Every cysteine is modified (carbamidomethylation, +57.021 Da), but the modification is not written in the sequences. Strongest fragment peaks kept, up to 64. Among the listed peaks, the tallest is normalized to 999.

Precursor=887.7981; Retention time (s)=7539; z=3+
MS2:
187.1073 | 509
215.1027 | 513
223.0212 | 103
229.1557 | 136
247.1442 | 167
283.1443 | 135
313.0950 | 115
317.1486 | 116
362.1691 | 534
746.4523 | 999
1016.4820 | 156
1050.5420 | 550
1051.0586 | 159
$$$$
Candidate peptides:
#1 DVFVTPEAELDAELKDTLVLTAGSK | toss-up
Measured neutral mass: 2660.372 Da
Identified fragments: 1050.54 -> y20++, 215.10 -> b2, 362.17 -> b3, 187.11 -> a2, 247.14 -> VF internal

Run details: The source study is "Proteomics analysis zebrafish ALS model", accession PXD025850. The sample was sourced from Danio rerio. The sample: material: whole larvae; time: 6 days post fertilization. enzyme=trypsin. Instrument: Q Exactive.